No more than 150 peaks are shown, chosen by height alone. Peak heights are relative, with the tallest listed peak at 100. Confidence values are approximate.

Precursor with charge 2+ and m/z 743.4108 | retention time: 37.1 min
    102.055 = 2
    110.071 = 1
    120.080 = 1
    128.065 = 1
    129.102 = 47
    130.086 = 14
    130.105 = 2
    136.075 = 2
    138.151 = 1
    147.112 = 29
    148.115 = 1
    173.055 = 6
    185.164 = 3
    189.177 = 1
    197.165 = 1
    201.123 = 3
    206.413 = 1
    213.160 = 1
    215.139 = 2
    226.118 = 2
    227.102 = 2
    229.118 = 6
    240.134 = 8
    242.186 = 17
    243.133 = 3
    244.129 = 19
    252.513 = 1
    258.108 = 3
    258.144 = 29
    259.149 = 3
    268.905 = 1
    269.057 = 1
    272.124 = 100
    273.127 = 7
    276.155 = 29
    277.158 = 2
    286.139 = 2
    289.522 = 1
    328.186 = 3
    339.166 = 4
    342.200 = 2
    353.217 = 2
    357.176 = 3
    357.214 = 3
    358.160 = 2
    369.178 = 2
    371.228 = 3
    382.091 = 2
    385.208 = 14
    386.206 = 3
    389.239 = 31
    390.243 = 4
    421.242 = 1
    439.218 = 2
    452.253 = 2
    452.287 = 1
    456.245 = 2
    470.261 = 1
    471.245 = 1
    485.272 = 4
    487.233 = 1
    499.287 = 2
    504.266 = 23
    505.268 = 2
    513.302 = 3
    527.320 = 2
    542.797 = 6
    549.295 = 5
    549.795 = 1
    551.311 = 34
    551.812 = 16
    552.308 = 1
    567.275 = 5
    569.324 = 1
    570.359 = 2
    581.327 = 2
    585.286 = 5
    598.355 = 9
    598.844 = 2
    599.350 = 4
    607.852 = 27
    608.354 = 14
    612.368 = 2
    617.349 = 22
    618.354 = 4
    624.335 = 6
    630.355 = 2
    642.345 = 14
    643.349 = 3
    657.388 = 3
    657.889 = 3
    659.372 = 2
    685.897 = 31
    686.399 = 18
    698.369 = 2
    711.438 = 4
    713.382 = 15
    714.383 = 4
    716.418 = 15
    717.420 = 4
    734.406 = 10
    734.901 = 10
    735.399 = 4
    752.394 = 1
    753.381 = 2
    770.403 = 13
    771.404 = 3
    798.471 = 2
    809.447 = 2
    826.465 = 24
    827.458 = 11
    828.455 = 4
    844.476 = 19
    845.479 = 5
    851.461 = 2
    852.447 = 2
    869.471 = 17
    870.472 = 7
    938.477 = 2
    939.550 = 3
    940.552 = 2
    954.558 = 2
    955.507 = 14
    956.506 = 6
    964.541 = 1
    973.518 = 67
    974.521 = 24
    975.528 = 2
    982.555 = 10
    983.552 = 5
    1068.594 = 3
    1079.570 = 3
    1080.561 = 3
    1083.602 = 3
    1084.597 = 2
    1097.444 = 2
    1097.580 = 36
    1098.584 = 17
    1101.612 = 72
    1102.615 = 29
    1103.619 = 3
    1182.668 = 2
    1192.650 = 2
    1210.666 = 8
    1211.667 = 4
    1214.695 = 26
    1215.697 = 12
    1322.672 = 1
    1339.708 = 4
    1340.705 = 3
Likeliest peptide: DGVIKEQVLDIEK (confidence 99%)
Molecular formula: C65H112N16O23
Matched intensity: 89%
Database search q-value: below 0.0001
Measured neutral mass: 1484.807 Da
Ion assignments:
102.055: Imm-E
129.102: y(1)-18
130.086: y(1)-17
130.105: y(1)-18 isotope
147.112: y(1)
148.115: y(1) isotope
173.055: b(2)
185.164: internal VI-28
201.123: internal LD-28
213.160: internal VI
215.139: internal IE-28
229.118: internal LD
242.186: internal IK
243.133: internal IE
244.129: a(3)
258.108: internal EQ
258.144: y(2)-18
259.149: y(2)-18 isotope
272.124: b(3)
273.127: b(3) isotope
276.155: y(2)
277.158: y(2) isotope
328.186: internal VLD
339.166: internal EQV-18
342.200: internal LDI
357.176: internal EQV
357.214: a(4)
358.160: internal DIE
371.228: y(3)-18
385.208: b(4)
389.239: y(3)
390.243: y(3) isotope
456.245: internal QVLD
470.261: internal EQVL
471.245: internal LDIE
485.272: internal KEQV
499.287: internal IKEQ
504.266: y(4)
505.268: y(4) isotope
513.302: b(5)
542.797: y(9)-17^2+
549.295: b(10)^2+
549.795: b(10)^2+ isotope
551.311: y(9)^2+
551.812: y(9)^2+ isotope
598.844: y(10)-18^2+
607.852: y(10)^2+
608.354: y(10)^2+ isotope
617.349: y(5)
618.354: y(5) isotope
624.335: b(6)-18
642.345: b(6)
643.349: b(6) isotope
657.388: y(11)^2+
657.889: y(11)^2+ isotope
685.897: y(12)^2+
686.399: y(12)^2+ isotope
716.418: y(6)
717.420: y(6) isotope
734.406: precursor-18^2+
734.901: precursor-17^2+
735.399: precursor-17^2+ isotope
752.394: b(7)-18
753.381: b(7)-17
770.403: b(7)
771.404: b(7) isotope
826.465: y(7)-18
844.476: y(7)
845.479: y(7) isotope
851.461: b(8)-18
852.447: b(8)-17
869.471: b(8)
870.472: b(8) isotope
954.558: a(9)
955.507: y(8)-18
956.506: y(8)-18 isotope
964.541: b(9)-18
973.518: y(8)
974.521: y(8) isotope
975.528: y(8) 2nd isotope
982.555: b(9)
983.552: b(9) isotope
1079.570: b(10)-18
1080.561: b(10)-17
1083.602: y(9)-18
1084.597: y(9)-18 isotope
1097.580: b(10)
1098.584: b(10) isotope
1101.612: y(9)
1102.615: y(9) isotope
1103.619: y(9) 2nd isotope
1182.668: a(11)
1192.650: b(11)-18
1210.666: b(11)
1211.667: b(11) isotope
1214.695: y(10)
1215.697: y(10) isotope
1322.672: b(12)-17
1339.708: b(12)
1340.705: b(12) isotope

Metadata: The origin of the sample is Prevotella intermedia ATCC 25611 = DSM 20706. Sample conditions: strain: ATCC 25611. Protease: trypsin. Data acquired on Orbitrap Fusion Lumos.